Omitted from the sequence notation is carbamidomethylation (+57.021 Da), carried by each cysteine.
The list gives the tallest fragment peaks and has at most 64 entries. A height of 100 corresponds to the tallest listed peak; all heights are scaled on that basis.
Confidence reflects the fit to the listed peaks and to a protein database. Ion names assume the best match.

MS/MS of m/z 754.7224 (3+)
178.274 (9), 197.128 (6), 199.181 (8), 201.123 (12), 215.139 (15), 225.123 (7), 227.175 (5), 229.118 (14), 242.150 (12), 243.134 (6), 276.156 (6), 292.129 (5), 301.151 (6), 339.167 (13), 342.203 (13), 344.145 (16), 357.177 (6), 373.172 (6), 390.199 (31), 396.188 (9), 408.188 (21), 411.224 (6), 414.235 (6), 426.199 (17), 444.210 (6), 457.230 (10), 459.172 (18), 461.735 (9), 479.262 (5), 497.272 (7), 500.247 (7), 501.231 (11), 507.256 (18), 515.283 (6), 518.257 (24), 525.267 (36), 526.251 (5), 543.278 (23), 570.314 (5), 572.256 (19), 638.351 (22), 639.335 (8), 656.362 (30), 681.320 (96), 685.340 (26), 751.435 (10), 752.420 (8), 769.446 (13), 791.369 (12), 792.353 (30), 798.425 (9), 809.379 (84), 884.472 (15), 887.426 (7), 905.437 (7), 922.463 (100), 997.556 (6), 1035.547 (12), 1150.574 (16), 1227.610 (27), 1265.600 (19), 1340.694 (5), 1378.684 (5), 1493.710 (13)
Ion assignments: y7 922.463, y5 681.320, y6 809.379, b5-H2O 525.267, y3 390.199, y6-NH3 792.353, b6 656.362, b11 1227.610, y4 518.257, b5 543.278, b6-H2O 638.351, y10 1265.600, internal-DLDD 459.172, b4-H2O 426.199, internal-DLD 344.145, y9 1150.574, a2 215.139, b8 884.472, internal-ID 229.118, y12 1493.710, b7 769.446, internal-IID 342.203, b3-H2O 339.167, y8 1035.547, y6-H2O 791.369, internal-ID-CO 201.123, internal-LQ 242.150, y4-NH3 501.231, internal-IDLD 457.230, b7-H2O 751.435, y7^2 461.735, y6-H2O^2 396.188, b7-NH3 752.420, b6-NH3 639.335, internal-II-CO 199.181, y4-H2O 500.247, y7-NH3 905.437, b2-H2O 225.123, internal-NSV 301.151, a5 515.283, b2 243.134, b9 997.556, b4 444.210, y3-NH3 373.172, b3 357.177, internal-LNSV 414.235, y2 276.156, b5-NH3 526.251, internal-QY 292.129, b12 1340.694, y11 1378.684, internal-II 227.175
Proposed peptide: ELNSVIIDLDDILQYQNEK
Match probability: 0.99
Modifications: none
Calculated mass: 2261.1427 Da
Cleavages seen: 16 of 18
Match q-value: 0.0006
From protein: DNA replication licensing factor MCM7 (MCM7, P38132)
Organism: Saccharomyces cerevisiae
Observed mass: 2261.145 Da

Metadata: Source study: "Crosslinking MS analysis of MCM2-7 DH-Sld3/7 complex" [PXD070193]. Sample from Saccharomyces cerevisiae. The sample: run type: fraction series; material: purified MCM2-7 double hexamer-Sld3/Sld7 protein complex; treatment: BS3 crosslinking; dose: 5 mM BS3; extract: tryptic peptides, size exclusion enriched crosslinked peptides; fraction: SEC fraction 8. The proteins had been digested by trypsin. The mass spectrometer was Orbitrap Fusion Lumos.